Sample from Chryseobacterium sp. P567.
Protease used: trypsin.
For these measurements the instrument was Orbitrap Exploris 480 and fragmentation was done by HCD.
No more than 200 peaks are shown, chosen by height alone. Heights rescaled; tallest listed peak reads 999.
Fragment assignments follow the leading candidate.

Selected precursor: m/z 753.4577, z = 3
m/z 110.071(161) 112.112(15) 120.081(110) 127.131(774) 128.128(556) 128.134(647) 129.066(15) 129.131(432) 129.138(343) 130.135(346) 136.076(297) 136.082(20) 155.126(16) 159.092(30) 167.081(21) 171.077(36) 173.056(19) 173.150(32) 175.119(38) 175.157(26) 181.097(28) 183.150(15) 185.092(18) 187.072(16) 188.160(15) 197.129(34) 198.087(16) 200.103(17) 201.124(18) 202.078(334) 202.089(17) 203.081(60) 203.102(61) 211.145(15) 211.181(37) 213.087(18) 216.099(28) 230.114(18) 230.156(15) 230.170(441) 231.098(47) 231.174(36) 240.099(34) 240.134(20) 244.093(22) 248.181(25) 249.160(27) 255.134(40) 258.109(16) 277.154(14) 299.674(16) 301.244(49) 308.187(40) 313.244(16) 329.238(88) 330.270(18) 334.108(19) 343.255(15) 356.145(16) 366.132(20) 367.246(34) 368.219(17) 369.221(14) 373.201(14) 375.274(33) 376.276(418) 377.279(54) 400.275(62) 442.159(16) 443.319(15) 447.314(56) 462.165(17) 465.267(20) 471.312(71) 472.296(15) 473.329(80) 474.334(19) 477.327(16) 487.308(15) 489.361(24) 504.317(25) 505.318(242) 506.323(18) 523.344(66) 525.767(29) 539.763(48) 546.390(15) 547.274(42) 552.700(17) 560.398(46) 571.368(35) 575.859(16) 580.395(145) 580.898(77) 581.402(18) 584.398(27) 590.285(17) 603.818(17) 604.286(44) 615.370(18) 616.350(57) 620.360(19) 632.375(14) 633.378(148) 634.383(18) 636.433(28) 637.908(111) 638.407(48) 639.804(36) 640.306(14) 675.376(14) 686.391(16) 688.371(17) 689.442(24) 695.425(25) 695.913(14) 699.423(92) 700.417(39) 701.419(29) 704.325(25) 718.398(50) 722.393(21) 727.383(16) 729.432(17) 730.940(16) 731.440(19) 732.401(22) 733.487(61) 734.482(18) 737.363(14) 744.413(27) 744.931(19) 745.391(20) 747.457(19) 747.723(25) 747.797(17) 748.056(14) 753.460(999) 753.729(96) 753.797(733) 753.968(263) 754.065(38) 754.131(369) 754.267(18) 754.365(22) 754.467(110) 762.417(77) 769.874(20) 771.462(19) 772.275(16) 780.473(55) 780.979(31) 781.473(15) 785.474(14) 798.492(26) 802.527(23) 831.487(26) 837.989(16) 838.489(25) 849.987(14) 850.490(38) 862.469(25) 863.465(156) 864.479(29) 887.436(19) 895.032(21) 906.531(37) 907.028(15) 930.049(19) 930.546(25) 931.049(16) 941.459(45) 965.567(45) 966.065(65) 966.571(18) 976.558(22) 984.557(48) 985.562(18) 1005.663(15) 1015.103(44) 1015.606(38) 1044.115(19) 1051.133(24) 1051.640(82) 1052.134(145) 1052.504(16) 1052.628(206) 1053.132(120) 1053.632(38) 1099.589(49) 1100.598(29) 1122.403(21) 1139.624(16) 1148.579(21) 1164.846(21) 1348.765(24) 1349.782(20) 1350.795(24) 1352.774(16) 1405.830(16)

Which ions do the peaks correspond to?
376.276 = y1 +K(tmt), 447.314 = y2 +A, 560.398 = y3 +L, 689.442 = y4 +E, 802.527 = y5 +L, 580.395 = y6^2+ +K(tmt), 637.908 = y7^2+ +D, 695.425 = y8^2+ +D, 730.940 = y9^2+ +A, 780.473 = y10^2+ +V, 837.989 = y11^2+ +D, 930.049 = y13^2+ +AI, 965.567 = y14^2+ +A, 329.238 = b1 +(tmt)-V, 400.275 = b2 +A, 471.312 = b3 +A, 584.398 = b4 +I, 699.423 = b5 +D, 798.492 = b6 +V, 984.557 = b8 +AD, 1099.589 = b9 +D, 785.474 = b11^2+ +K(tmt)L, 849.987 = b12^2+ +E, 906.531 = b13^2+ +L, 771.462 = y10-H2O^2+, 301.244 = a1, 443.319 = a3, 747.457 = prec-H2O^3+, 753.460 = prec^3+, 230.170 = cleaved tag, 127.131 = reporter ion, 128.128 = reporter ion, 128.134 = reporter ion, 129.131 = reporter ion, 129.138 = reporter ion, 130.135 = reporter ion, 231.174 = cleaved tag M+1, 377.279 = y1 M+1, 580.898 = y6^2+ M+1, 581.402 = y6^2+ M+2, 638.407 = y7^2+ M+1, 731.440 = y9^2+ M+1, 747.797 = prec-H2O^3+ M+1, 753.797 = prec^3+ M+1, 754.131 = prec^3+ M+2, 754.467 = prec^3+ M+3, 780.979 = y10^2+ M+1, 838.489 = y11^2+ M+1, 907.028 = b13^2+ M+1, 930.546 = y13^2+ M+1, 931.049 = y13^2+ M+2, 966.065 = y14^2+ M+1, 966.571 = y14^2+ M+2, 985.562 = b8 M+1, 1100.598 = b9 M+1

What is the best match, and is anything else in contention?
(tmt)-VAAIDVADDK(tmt)LELAK(tmt) (high)

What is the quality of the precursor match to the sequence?
m/z calculated: 753.4573. Resulting error: +0.5 ppm.

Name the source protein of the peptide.
alcohol dehydrogenase (AOB46_21300, A0A0N0ITZ9, Chryseobacterium indologenes), residues 195 to 209 (not unique: other genes encoding it, 1).